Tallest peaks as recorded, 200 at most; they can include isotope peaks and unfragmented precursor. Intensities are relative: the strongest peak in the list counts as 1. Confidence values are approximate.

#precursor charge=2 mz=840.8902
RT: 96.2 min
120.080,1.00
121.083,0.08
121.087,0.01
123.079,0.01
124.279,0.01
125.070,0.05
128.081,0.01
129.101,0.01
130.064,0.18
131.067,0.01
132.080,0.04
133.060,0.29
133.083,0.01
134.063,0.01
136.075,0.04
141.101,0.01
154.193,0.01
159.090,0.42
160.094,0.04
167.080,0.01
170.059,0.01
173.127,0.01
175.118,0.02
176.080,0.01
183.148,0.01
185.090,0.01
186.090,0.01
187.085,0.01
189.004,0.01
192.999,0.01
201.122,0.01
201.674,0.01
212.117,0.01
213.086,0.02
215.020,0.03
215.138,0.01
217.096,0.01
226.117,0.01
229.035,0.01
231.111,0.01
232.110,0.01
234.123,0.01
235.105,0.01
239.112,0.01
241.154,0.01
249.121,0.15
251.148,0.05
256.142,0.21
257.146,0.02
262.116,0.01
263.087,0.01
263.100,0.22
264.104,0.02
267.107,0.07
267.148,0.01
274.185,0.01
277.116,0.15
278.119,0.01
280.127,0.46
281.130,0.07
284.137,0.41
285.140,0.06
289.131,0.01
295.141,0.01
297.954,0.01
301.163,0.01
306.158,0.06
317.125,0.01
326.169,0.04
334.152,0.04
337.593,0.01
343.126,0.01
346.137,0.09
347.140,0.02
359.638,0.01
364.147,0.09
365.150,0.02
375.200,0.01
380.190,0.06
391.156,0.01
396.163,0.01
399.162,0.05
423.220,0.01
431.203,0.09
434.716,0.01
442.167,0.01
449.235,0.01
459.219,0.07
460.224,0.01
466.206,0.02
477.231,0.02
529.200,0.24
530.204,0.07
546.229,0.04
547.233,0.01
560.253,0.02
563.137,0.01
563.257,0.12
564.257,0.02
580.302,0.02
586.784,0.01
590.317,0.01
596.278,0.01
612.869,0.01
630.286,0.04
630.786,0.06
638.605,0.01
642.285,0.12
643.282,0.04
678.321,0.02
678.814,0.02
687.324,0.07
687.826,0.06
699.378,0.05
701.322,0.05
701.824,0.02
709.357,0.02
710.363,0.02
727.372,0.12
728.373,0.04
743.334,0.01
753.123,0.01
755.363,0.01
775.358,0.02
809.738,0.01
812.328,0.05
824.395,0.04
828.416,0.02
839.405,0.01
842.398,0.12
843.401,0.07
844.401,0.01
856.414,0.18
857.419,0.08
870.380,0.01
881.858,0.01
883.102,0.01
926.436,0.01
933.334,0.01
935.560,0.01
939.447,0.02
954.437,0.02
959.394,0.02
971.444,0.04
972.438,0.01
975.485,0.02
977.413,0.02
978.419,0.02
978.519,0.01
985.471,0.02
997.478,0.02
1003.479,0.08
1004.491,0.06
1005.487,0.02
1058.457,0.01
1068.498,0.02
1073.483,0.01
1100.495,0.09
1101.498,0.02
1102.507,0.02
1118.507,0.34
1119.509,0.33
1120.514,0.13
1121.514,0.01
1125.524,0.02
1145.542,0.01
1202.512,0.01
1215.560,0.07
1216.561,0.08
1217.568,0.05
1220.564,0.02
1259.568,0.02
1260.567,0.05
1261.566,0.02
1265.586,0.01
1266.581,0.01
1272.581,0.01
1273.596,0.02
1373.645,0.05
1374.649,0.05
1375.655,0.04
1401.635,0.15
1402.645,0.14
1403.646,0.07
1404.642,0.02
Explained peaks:
y1: 133.060
y2: 280.127
y3: 466.206
y4: 563.257
y8^2: 546.229
b2: 277.116
b3: 364.147
b4: 477.231
b5: 590.317
b6: 727.372
b7: 856.414
b8: 1003.479
b9: 1118.507
b10: 1215.560
b11: 1401.635
b11^2: 701.322
y2-H2O: 262.116
y2-NH3: 263.100
b3-H2O: 346.137
b4-H2O: 459.219
b6-H2O: 709.357
b8-H2O: 985.471
b9-H2O: 1100.495
a2: 249.121
a4: 449.235
a6: 699.378
a7: 828.416
a8: 975.485
a11: 1373.645
SI-CO internal: 173.127
DP-CO internal: 185.090
SI internal: 201.122
DP internal: 213.086
HE-CO internal: 239.112
IH internal: 251.148
PW-CO internal: 256.142
HE internal: 267.107
PW internal: 284.137
WF-CO internal: 306.158
WF internal: 334.152
IHE internal: 380.190
DPW internal: 399.162
PWF internal: 431.203
HEFD internal: 529.200
imm F: 120.080
imm W: 159.090
imm F 13C: 121.083
y1 13C: 134.063
imm W 13C: 160.094
PW-CO internal 13C: 257.146
y2-NH3 13C: 264.104
b2 13C: 278.119
y2 13C: 281.130
PW internal 13C: 285.140
b3-H2O 13C: 347.140
b3 13C: 365.150
b4-H2O 13C: 460.224
HEFD internal 13C: 530.204
y4 13C: 564.257
b11^2 13C: 701.824
b6 13C: 728.373
b7 13C: 857.419
b8 13C: 1004.491
b8 13C2: 1005.487
b9-H2O 13C: 1101.498
b9-H2O 13C2: 1102.507
b9 13C: 1119.509
b9 13C2: 1120.514
b9 13C3: 1121.514
b10 13C: 1216.561
b10 13C2: 1217.568
a11 13C: 1374.649
a11 13C2: 1375.655
b11 13C: 1402.645
b11 13C2: 1403.646
b11 13C3: 1404.642
Putative peptide: FESIIHEFDPWFN, 0.99
Calculated mass: 1679.7620 Da
Precursor error: +2.3 ppm
Share of listed intensity explained: 77%
Protein: Dolichyl-diphosphooligosaccharide--protein glycosyltransferase subunit STT3 (STT3, P39007)
Protein positions: 39-51
Organism: Saccharomyces cerevisiae
Measured neutral mass: 1679.766 Da
Peptide ends: one end was not made by the enzyme
Stretches of unproven order: F1-E2

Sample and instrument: Sample organism: Saccharomyces cerevisiae. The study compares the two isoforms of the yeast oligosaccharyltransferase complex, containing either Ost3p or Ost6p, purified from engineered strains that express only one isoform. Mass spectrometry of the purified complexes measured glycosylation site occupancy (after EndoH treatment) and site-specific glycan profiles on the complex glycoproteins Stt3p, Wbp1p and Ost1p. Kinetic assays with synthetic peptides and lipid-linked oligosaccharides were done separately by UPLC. Conditions of this sample: strain: BY4742 derivative; material: purified oligosaccharyltransferase complex; genotype: OST3 complex only (ost6 deletion, OST3 overexpression, OST4-1D4 tag); extract: tryptic peptides, EndoH deglycosylated. The protease used was trypsin. Note that the data were acquired on Q Exactive with HCD fragmentation.